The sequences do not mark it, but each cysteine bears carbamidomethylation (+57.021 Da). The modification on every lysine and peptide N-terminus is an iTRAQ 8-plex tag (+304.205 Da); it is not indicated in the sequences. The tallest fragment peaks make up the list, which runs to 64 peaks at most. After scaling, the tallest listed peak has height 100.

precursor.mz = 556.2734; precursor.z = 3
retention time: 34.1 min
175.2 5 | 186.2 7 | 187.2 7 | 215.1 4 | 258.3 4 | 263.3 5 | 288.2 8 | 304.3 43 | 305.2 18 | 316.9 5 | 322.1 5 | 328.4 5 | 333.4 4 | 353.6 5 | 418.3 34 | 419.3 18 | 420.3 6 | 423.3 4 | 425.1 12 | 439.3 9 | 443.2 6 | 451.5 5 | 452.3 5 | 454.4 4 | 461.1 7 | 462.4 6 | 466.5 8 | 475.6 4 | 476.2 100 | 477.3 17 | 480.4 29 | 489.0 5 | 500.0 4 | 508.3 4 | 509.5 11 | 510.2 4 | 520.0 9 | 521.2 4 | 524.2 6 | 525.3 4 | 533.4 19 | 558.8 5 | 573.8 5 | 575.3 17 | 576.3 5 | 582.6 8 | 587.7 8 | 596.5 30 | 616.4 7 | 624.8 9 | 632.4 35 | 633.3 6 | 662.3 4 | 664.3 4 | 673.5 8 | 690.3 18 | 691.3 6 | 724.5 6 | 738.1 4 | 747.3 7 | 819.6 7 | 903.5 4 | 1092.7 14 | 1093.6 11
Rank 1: IDVDTEDVGDER
ID confidence: firm, 99%
Mods: only the fixed ones | Elemental formula: C61[13C]7H111N18[15N]O29 | Precursor mass error: -1.0 ppm | Measured neutral mass: 1665.798 Da
Annotation: y1 at 175.2; y5++ at 288.2; y2 at 304.3; b1 at 418.3; y4 at 476.2; y4 M+1 at 477.3; b6-H2O++ at 480.4; y9-H2O++ at 509.5; b2 at 533.4; y5 at 575.3; y5 M+1 at 576.3; b8++ at 596.5; b9++ at 624.8; b3 at 632.4; b3 M+1 at 633.3; y6 at 690.3; y6 M+1 at 691.3; b7 at 1092.7; b7 M+1 at 1093.6

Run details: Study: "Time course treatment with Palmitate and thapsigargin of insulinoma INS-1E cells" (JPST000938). Sample: Rattus rattus. Conditions of this sample: material: INS-1E insulinoma cells; strain: INS-1E. Proteins were cut into peptides with trypsin. Precursors were fragmented using CID; instrument: LTQ Orbitrap Velos. Expect fragment mass errors of up to 0.5 m/z.